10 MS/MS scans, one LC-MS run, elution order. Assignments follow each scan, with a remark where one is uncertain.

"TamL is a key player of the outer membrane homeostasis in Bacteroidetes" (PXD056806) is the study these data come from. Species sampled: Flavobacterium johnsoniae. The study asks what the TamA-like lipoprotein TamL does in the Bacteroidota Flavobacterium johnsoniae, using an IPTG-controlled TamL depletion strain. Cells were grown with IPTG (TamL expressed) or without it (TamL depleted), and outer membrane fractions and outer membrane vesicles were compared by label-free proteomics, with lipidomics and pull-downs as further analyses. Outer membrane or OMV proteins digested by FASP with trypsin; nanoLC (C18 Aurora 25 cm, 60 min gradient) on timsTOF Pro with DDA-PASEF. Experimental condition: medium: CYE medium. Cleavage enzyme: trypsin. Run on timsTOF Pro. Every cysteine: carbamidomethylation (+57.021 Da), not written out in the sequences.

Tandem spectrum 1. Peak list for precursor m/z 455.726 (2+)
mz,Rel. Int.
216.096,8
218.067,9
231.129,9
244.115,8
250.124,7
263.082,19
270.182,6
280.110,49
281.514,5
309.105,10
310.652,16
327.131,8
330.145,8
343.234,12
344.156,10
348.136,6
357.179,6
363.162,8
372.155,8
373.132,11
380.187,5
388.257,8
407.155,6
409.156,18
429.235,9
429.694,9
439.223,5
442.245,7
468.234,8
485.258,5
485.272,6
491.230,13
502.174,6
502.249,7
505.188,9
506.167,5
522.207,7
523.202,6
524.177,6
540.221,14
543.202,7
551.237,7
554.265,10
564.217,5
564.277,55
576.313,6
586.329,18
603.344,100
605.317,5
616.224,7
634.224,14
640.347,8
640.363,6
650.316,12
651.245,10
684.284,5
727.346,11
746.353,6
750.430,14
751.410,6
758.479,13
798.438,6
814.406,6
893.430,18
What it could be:
#1 CFTNQIK, probability 0.90
Mods: only the fixed ones
Formula: C39H63N11O12S
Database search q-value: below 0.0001
Source protein: Probable malate:quinone oxidoreductase (mqo, A5FGX2)
Location: 451-457
Interpreted peaks: y3 (388.257); y5 (603.344); b3 (409.156); b4 (523.202); b5 (651.245); y4-NH3 (485.272); y5-NH3 (586.329); b4-H2O (505.188); b4-NH3 (506.167); b5-NH3 (634.224); a2 (280.110); internal-TNQ (344.156); internal-FTNQ (491.230)

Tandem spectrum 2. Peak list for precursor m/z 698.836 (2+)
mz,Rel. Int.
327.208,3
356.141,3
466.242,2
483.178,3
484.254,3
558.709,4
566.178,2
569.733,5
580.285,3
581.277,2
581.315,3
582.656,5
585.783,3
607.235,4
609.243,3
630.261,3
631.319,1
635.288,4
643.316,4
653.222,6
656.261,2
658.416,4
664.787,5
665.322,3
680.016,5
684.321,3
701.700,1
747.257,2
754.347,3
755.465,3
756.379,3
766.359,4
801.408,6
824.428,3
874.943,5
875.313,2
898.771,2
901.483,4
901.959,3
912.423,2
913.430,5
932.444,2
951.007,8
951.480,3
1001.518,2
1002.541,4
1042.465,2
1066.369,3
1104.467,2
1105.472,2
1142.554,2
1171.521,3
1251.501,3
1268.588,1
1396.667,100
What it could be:
#1 KPEEFWNQYR, probability 0.90
Mods: none
Formula: C65H89N17O18
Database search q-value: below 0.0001
Source protein: CarboxypepD_reg-like domain-containing protein (SAMN05444388_11198, A0A1M5TEN5)
Location: 406-415
Interpreted peaks: y3 (466.242); y4 (580.285); y5 (766.359); y6 (913.430); y7 (1042.465); y8 (1171.521); y9 (1268.588); b5 (631.319); a3 (327.208); precursor (1396.667)

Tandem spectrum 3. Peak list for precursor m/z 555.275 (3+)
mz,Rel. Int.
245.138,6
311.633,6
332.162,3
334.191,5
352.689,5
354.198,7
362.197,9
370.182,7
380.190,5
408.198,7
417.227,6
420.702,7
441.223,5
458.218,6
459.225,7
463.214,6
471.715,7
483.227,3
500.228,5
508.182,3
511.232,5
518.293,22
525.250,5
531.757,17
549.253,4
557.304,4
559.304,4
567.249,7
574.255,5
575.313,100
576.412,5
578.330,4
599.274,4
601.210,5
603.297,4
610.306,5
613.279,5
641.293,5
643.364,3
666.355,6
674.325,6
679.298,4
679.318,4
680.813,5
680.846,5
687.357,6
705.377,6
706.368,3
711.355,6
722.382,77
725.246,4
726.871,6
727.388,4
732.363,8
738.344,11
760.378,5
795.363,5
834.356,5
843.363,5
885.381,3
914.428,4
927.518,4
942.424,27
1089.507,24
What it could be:
#1 DKHEVEGFFGTELR, probability 0.90
Mods: none
Formula: C74H110N20O24
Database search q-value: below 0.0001
Source protein: TonB-linked outer membrane protein, SusC/RagA family (SAMN05444388_11091, A0A1M5SQC9)
Location: 722-735
Interpreted peaks: y4 (518.293); y5 (575.313); y6 (722.382); b6 (738.344); b7 (795.363); b8 (942.424); b8^2 (471.715); b9 (1089.507); y5-H2O (557.304); y6-H2O^2 (352.689); b8-NH3^2 (463.214)

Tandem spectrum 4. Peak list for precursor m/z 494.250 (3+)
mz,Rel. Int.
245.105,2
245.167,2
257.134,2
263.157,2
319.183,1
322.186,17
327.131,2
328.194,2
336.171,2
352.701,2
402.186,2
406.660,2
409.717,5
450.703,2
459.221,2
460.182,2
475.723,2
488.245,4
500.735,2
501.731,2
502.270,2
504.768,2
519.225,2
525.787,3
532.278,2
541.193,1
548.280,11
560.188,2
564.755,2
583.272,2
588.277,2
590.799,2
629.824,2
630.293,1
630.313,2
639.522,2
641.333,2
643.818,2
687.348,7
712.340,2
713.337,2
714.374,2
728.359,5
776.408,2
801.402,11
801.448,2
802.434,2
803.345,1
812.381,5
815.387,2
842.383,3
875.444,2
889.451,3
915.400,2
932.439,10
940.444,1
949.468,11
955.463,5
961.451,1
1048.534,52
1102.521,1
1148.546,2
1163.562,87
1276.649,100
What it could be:
#1 GFLDVMNRPEFR, probability 0.99
Mods: none
Formula: C66H101N19O18S
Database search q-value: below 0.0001
Source protein: WGR domain-containing protein, predicted DNA-binding domain in MolR (SAMN05444388_102266, A0A1M5IV17)
Location: 876-887
Interpreted peaks: y2 (322.186); y4 (548.280); y5^2 (352.701); y6^2 (409.717); y7 (949.468); y8 (1048.534); y9 (1163.562); y10 (1276.649); b5 (532.278); y5-NH3 (687.348); y6-NH3 (801.402); y7-NH3 (932.439); y10-H2O^2 (629.824); y10-NH3^2 (630.313); precursor-H2O^3 (488.245); internal-DVMN (460.182)

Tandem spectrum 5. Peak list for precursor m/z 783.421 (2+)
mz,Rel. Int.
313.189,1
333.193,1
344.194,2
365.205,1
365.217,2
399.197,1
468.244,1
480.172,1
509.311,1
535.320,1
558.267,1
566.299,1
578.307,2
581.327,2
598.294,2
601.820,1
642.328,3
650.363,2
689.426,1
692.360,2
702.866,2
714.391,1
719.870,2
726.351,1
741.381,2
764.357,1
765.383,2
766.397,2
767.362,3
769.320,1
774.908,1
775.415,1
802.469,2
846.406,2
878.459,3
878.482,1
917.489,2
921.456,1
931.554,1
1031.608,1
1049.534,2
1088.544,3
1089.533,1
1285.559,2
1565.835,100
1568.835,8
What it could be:
#1 KGFQNLLDDGIAFK, probability 0.90
Mods: none
Formula: C72H112N18O21
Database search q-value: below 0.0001
Source protein: Uncharacterized protein (SAMN05444388_11124, A0A1M5T826)
Location: 117-130
Interpreted peaks: y3 (365.217); y5 (535.320); y6 (650.363); y7 (765.383); y8 (878.459); b3 (333.193); b10 (1088.544); b5-NH3 (558.267); precursor-NH3^2 (774.908); precursor (1565.835); precursor-NH3^2 isotope (775.415)

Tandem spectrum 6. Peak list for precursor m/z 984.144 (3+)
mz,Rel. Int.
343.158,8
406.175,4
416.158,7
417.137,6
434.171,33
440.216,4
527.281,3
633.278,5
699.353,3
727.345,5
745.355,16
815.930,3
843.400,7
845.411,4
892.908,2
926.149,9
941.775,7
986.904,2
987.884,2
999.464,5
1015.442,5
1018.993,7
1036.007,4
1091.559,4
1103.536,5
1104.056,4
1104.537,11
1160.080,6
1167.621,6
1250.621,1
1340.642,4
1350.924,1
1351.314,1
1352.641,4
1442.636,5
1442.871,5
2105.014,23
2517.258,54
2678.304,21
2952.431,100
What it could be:
#1 SSVCPTLTANMGTGGHNVPLITTDFGFR, probability 0.90
Mods: only the fixed ones
Formula: C127H200N36O41S2
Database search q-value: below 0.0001
Interpreted peaks: y7 (843.400); y20 (2105.014); y21^2 (1103.536); y22^2 (1160.080); y24 (2517.258); b4 (434.171); b7 (745.355); b18^2 (892.908); y24-NH3^2 (1250.621); b4-H2O (416.158); b7-H2O (727.345); a4 (406.175)

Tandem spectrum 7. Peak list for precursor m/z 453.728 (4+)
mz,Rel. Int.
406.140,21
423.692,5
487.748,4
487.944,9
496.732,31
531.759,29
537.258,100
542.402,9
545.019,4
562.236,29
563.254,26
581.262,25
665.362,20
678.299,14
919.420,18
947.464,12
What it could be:
#1 AISSHKDYQMYEAIR, probability 0.60
Interpreted peaks: y8^2 (537.258); b10^2 (581.262)

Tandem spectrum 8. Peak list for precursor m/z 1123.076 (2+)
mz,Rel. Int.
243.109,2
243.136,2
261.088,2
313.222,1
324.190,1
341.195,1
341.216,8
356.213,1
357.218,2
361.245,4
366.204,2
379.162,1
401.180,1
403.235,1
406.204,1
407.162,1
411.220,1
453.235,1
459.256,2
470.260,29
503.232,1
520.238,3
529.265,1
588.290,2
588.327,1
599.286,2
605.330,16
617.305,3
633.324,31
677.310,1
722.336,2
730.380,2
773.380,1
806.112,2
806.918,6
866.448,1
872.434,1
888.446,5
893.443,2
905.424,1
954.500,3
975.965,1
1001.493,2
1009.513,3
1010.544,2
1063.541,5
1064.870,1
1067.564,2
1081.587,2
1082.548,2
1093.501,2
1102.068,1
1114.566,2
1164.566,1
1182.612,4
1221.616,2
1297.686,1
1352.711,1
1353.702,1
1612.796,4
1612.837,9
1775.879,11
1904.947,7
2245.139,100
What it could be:
#1 NLLEYPYGITQFNETTTLK, probability 0.90
Mods: none
Formula: C103H157N23O33
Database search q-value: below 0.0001
Source protein: TonB-dependent Receptor Plug Domain (SAMN05444388_101216, A0A1M5G1Z3)
Location: 554-572
Interpreted peaks: y3 (361.245); y10 (1182.612); y12 (1352.711); y14 (1612.837); y14^2 (806.918); y15 (1775.879); y15^2 (888.446); y16 (1904.947); y17^2 (1009.513); b3 (341.216); b4 (470.260); b5 (633.324); b6 (730.380); b7 (893.443); b9 (1063.541); y10-H2O (1164.566); b3-NH3 (324.190); b4-NH3 (453.235); a3 (313.222); a5 (605.330); precursor-NH3^2 (1114.566); precursor (2245.139); internal-LE (243.136)

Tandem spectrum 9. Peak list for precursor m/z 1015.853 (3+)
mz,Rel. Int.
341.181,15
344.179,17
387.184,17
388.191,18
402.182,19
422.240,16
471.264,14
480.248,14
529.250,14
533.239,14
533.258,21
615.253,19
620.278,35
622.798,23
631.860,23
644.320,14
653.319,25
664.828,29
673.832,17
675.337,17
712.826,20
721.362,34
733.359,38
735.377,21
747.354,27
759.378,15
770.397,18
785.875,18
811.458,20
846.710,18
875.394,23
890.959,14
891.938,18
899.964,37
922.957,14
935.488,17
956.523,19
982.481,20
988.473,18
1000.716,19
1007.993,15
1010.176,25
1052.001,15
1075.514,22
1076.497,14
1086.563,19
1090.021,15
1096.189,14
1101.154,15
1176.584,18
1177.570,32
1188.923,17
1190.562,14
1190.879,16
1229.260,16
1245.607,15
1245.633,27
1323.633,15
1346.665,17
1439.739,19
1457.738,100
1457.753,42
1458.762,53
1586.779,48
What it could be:
#1 CIQSSGIELSGLTLEPLASADAVLSQEEK, probability 0.90
Mods: only the fixed ones
Formula: C129H217N33O49S
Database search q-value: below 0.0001
Source protein: Cell division protein FtsA (ftsA, A0A1M5FU04)
Location: 173-201
Interpreted peaks: y4 (533.258); y5 (620.278); y6 (733.359); y11 (1176.584); y14 (1457.753); y15 (1586.779); b3 (402.182); b8 (875.394); b9 (988.473); b10 (1075.514); b12 (1245.607); b13 (1346.665); y3-H2O (387.184); y14-H2O (1439.739); b6-H2O (615.253); precursor-NH3^3 (1010.176); internal-TLE (344.179); y14 isotope (1458.762)

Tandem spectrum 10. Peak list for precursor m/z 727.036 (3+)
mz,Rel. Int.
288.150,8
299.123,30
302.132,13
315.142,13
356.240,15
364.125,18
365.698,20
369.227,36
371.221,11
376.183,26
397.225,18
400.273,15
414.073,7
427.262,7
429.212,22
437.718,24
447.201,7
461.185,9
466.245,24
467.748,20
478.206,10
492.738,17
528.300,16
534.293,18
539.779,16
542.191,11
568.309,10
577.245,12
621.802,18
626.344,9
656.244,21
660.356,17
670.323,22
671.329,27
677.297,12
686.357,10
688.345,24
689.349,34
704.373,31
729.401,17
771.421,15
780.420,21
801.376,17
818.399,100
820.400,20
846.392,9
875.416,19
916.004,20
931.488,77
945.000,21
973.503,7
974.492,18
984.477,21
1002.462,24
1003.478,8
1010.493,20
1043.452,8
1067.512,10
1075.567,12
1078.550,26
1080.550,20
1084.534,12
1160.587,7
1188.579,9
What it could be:
#1 QYWPIWQVFIDGSNGQLK, probability 0.90
Mods: none
Formula: C104H147N25O27
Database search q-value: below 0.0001
Source protein: Starch-binding associating with outer membrane (SAMN05444388_103165, A0A1M5KPU8)
Location: 582-599
Interpreted peaks: y8 (818.399); y9 (931.488); y9^2 (466.245); y10 (1078.550); y10^2 (539.779); b3 (478.206); b5 (688.345); y4-H2O (427.262); y8-NH3 (801.376); y11-NH3 (1160.587); b3-NH3 (461.185); b7-H2O (984.477); b8-NH3 (1084.534); internal-FID (376.183); internal-WPI (397.225); internal-YWP (447.201); internal-PIWQVF (771.421)